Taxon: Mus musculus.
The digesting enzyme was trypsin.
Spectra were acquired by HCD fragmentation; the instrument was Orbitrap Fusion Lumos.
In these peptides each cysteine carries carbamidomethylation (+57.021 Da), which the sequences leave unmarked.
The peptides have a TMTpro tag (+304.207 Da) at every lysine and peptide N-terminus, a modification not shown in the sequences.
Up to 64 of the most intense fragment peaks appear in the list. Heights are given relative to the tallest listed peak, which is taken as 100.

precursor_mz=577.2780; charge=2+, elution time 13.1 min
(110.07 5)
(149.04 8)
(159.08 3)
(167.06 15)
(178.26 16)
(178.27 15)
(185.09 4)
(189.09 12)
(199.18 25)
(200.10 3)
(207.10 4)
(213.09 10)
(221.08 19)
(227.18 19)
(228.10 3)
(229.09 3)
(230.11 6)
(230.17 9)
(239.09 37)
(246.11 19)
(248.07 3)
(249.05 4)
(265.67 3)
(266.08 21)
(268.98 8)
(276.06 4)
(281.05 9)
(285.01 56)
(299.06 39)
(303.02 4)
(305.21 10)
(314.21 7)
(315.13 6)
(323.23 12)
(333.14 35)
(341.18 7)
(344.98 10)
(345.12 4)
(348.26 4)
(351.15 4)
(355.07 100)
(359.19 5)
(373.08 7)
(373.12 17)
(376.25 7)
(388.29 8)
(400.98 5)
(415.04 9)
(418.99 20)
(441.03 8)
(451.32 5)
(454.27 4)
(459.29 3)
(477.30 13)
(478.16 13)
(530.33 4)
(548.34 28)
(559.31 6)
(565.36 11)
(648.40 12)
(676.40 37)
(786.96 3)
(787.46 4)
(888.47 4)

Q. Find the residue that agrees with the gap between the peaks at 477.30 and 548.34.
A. Measured gap 71.04 versus residue mass 71.04: a match to alanine (A).

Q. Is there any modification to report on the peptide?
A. No, none.

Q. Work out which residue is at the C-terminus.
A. Serine (S).

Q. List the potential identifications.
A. ATAQPDCS
Assignment confidence: very high

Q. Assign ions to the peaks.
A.
m/z 248.07: y2-H2O
m/z 266.08: y2
m/z 305.21: cleaved tag
m/z 348.26: a1
m/z 376.25: b1
m/z 459.29: b2-H2O
m/z 477.30: b2
m/z 478.16: y4
m/z 530.33: b3-H2O
m/z 548.34: b3
m/z 648.40: a4
m/z 676.40: b4
m/z 888.47: b6

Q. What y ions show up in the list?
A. y2 and y4.

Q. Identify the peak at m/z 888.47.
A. Ion: b6. m/z: 888.47. Corresponds to the first 6 residues (ATAQPD), charge 1+.

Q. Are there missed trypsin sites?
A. No.

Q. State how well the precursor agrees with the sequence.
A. The expected m/z is 577.2776, making the error +0.8 ppm.